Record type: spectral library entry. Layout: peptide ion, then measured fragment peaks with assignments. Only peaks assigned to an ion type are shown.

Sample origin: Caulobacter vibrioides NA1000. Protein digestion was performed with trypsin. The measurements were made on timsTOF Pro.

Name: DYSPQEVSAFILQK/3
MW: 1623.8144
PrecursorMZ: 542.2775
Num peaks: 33
226.117 131 internal PQ
251.101 494 a2
257.160 66 y2-H2O
258.143 144 y2-NH3
261.157 55 internal FI
275.171 135 y2
279.095 190 b2
306.143 211 internal SAF
338.132 157 a3
355.161 462 internal PQE
366.123 75 b3
374.245 54 internal FIL
388.255 469 y3
419.230 112 internal SAFI
442.195 560 internal SPQE
454.229 264 internal PQEV
463.182 98 b4
501.340 533 y4
591.242 236 b5
631.375 121 y5-NH3
648.410 884 y5
665.355 56 y12-NH3²⁺
673.865 204 y12²⁺
692.287 105 a6
719.444 599 y6
720.287 403 b6
801.349 53 b7-H2O
806.477 999 y7
819.354 92 b7
905.544 147 y8
959.400 53 b9-H2O
1016.574 54 y9-H2O
1034.598 107 y9
P(correct): 99%

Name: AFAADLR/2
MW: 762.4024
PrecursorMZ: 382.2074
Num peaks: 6
288.200 999 y2
290.147 372 b3
403.237 538 y3
457.241 317 y4-NH3
528.270 179 y5-NH3
545.303 985 y5
P(correct): 98%

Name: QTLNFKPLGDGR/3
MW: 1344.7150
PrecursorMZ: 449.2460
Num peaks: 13
232.138 129 y2
347.169 39 y3
387.163 40 y4-NH3
404.189 162 y4
439.233 112 b4-H2O
457.242 45 b4
502.278 45 y9²⁺
517.273 356 y5
550.304 48 y10-NH3²⁺
596.312 153 y6-H2O
614.327 999 y6
714.384 31 b6-H2O
742.418 91 y7
P(correct): 99%

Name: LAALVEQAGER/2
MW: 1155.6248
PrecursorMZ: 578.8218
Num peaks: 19
256.163 181 b3
284.196 49 internal ALV
341.254 158 a4
361.185 37 y3
369.253 54 b4
394.699 91 y7²⁺
413.240 55 internal ALVE
432.222 69 y4
486.761 43 y9²⁺
513.269 26 y10-H2O²⁺
542.273 65 y5-H2O
543.252 41 y5-NH3
560.281 195 y5
671.310 33 y6-H2O
689.321 999 y6
788.387 670 y7
901.474 279 y8
972.508 230 y9
1043.555 65 y10
P(correct): 99%

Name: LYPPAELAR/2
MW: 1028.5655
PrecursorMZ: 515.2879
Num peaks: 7
328.692 178 y6²⁺
359.240 82 y3
374.208 70 b3
488.280 92 y4
559.320 91 y5
656.375 823 y6
753.429 999 y7
P(correct): 99%